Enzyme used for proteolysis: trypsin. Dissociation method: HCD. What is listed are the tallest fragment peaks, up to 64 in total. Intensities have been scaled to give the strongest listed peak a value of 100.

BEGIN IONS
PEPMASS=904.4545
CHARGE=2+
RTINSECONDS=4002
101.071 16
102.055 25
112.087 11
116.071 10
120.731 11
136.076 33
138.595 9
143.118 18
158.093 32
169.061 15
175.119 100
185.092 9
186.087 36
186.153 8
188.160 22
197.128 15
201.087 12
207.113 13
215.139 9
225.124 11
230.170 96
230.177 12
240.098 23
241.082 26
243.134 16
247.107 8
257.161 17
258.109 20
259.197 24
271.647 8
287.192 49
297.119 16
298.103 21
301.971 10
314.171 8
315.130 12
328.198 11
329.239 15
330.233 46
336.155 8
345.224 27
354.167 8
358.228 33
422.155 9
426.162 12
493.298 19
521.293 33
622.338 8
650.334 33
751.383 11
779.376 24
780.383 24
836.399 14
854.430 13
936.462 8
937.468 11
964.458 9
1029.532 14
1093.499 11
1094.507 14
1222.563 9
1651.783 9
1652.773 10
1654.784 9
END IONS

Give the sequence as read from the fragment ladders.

The precursor sits at m/z 904.4545 with charge 2+, so the neutral mass is 1806.894 Da.

y ladder, starting at 19.018 for water plus a proton, read from the C-terminus:
y1 175.119: +156.101 = R
y3 345.224: +170.105 = maybe A + V, or G + L/I; order not shown
y? 1029.532: +684.308 = an unresolved gap
Delta (MH+ - last y): 778.37 = an unresolved gap

b series from the N-terminal end, starting value H+ (1.007):
b1 287.192: +286.185 = G with the terminal +229.16
b2 358.228: +71.036 = A
b3 521.293: +163.065 = Y
b4 650.334: +129.041 = E
b5 779.376: +129.042 = E
b6 836.399: +57.023 = G
b7 964.458: +128.059 = Q
b8 1093.499: +129.041 = E

The complement of y 345.224 lies 370.19 from b 1093.499: an unresolved gap

Combined: [+229.1629]-GAYEEGQE[gap 370.19][gap 170.105]R. These steps give only the mass of each gap.

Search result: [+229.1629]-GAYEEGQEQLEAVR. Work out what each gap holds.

QLE weighs 370.185, for the gap of 370.19.
AV weighs 170.106, for the gap of 170.105.
The whole peptide comes to 1806.895 Da, against 1806.894 measured.

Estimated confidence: 99%
Labelled peaks:
ion	m/z
immonium Q	101.071
immonium E	102.055
immonium R-NH3	112.087
immonium Y	136.076
y1-NH3	158.093
y1	175.119
internal GQ	186.087
internal EA	201.087
internal LE-CO	215.139
internal LE-H2O	225.124
cleaved tag	230.170
internal QE-H2O	240.098
internal LE	243.134
y2-NH3	257.161
internal QE	258.109
a1	259.197
b1	287.192
internal EGQ-H2O	297.119
internal LEA	314.171
internal EGQ	315.130
y3-NH3	328.198
a2	330.233
y3	345.224
b2	358.228
internal YEE	422.155
a3	493.298
b3	521.293
a4	622.338
b4	650.334
a5	751.383
b5	779.376
b6	836.399
a7	936.462
b7	964.458
y9	1029.532
b8	1093.499
b8 isotope	1094.507